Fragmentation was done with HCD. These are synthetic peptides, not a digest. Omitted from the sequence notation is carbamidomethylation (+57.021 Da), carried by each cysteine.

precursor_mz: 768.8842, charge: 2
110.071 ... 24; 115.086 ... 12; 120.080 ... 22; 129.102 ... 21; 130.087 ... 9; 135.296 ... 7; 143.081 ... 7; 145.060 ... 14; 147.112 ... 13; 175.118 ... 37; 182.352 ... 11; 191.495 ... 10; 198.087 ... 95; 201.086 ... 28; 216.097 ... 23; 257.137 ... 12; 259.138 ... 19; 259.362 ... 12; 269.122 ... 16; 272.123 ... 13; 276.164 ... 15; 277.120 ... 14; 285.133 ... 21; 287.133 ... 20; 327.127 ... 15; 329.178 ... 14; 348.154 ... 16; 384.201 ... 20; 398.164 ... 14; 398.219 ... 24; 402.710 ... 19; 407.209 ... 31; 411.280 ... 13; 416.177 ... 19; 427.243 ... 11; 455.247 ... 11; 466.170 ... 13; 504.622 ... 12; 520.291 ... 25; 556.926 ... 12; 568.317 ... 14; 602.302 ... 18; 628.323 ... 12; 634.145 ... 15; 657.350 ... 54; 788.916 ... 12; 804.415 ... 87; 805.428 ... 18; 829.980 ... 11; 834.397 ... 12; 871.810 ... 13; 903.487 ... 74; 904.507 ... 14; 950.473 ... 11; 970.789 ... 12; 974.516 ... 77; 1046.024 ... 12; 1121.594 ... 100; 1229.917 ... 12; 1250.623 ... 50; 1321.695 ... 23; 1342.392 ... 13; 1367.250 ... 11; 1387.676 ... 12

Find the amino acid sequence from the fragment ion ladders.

The neutral mass is 1535.754 Da for the 2+ precursor at m/z 768.8842.

y ions read from the C-terminal end; the starting point is water plus a proton (19.018):
y1 175.118: +156.100 = R
y2 276.164: +101.046 = T
y3 407.209: +131.045 = M
y4 520.291: +113.082 = L/I
y5 657.350: +137.059 = H
y6 804.415: +147.065 = F
y7 903.487: +99.072 = V
y8 974.516: +71.029 = A
y9 1121.594: +147.078 = F
y10 1250.623: +129.029 = E
What is left from the last y ion to MH+: 286.14 = an open gap

Reading from the N-terminal end, the b series starts at a proton (1.007):
b2 145.060: +144.053 = a mass that would fit G + S
b3 216.097: +71.037 = A
b4 287.133: +71.036 = A
b5 416.177: +129.044 = E

Partial sequence: [gap 144.053]AAEFAVFHLMTR. Read L as L or I.

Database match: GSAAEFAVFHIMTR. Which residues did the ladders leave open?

GS weighs 144.053, for the gap of 144.053.
Whole peptide: calculated 1535.755 Da, measured 1535.754.

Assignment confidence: 99%
Matched peaks: {"110.071": "imm H", "115.086": "int. AA-CO", "120.080": "imm F", "143.081": "int. AA", "145.060": "b2", "175.118": "y1", "198.087": "b3-H2O", "201.086": "int. AE", "216.097": "b3", "257.137": "int. FH-CO", "259.138": "y2-NH3", "269.122": "b4-H2O", "272.123": "int. AAE", "276.164": "y2", "277.120": "int. EF", "285.133": "int. FH", "287.133": "b4", "348.154": "int. AEF", "384.201": "int. VFH", "398.164": "b5-H2O", "398.219": "int. FHI", "407.209": "y3", "416.177": "b5", "520.291": "y4", "657.350": "y5", "804.415": "y6", "903.487": "y7", "974.516": "y8", "1121.594": "y9", "1250.623": "y10"}